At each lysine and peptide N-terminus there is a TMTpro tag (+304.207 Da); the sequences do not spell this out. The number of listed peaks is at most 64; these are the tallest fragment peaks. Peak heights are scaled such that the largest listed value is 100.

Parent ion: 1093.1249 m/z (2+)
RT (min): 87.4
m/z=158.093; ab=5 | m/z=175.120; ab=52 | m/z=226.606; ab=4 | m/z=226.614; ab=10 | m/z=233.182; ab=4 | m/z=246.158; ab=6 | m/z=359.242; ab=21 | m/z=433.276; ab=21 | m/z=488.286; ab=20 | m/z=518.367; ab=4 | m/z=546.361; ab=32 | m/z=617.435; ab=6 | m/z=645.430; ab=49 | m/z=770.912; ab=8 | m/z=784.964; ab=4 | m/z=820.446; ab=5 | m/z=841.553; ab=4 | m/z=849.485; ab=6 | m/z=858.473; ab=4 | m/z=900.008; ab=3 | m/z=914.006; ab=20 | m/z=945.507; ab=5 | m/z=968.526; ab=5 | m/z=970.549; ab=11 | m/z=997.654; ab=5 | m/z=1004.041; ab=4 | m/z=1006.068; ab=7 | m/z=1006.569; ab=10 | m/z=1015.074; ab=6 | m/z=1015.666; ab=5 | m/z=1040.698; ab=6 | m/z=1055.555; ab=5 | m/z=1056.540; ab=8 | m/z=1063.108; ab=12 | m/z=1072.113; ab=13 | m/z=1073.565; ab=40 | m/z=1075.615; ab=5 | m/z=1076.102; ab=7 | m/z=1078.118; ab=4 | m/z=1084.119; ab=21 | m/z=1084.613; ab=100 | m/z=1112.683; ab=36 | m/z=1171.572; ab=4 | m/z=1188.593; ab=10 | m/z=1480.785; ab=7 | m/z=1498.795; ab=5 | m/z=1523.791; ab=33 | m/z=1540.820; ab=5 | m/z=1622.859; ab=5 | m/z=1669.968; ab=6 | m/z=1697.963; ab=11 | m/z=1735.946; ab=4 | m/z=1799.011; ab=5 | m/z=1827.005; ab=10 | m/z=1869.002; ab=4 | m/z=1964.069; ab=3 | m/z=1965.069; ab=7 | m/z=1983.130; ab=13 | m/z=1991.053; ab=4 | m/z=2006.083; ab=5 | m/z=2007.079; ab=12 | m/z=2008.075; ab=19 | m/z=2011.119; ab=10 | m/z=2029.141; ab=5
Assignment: QLVPVRDQSLQEELAR
How sure: 99%
Modifications: only the fixed ones; Molecular formula: C88[13C]7H162N26[15N]2O30; Cleavages seen: 13 of 15; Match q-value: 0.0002; Organism: Mus musculus; Residues the ladder does not order: P4-V5, L10-Q11
Identified fragments: 175.120 y1 +R, 246.158 y2 +A, 359.242 y3 +L, 488.286 y4 +E, 858.473 y7 +LQE, 945.507 y8 +S, 1073.565 y9 +Q, 1188.593 y10 +D, 1540.820 y13 +PVR, 770.912 y13^2, 820.446 y14^2 +V, 433.276 b1 +Q, 546.361 b2 +L, 645.430 b3 +V, 841.553 b5 +PV, 997.654 b6 +R, 1112.683 b7 +D, 784.964 b11^2, 1697.963 b12 +E, 849.485 b12^2, 1827.005 b13 +E, 914.006 b13^2, 970.549 b14^2 +L, 2011.119 b15 +A, 1006.068 b15^2, 158.093 y1-NH3, 1055.555 y9-H2O, 1056.540 y9-NH3, 1171.572 y10-NH3, 1523.791 y13-NH3, 1622.859 y14-NH3, 1735.946 y15-NH3, 518.367 a2, 617.435 a3, 1669.968 a12, 1799.011 a13, 1983.130 a15, 1084.119 precursor-H2O^2, 1084.613 precursor-NH3^2, 1006.569 b15^2 iso1

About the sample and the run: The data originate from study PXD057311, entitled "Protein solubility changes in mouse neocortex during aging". Taxonomy: Mus musculus. Sample conditions: run type: fraction series; material: neocortex; fraction: basic pH fraction 64. The peptides come from proteins digested with trypsin. Peptides were fragmented with HCD and the spectra were recorded on Orbitrap Exploris 480.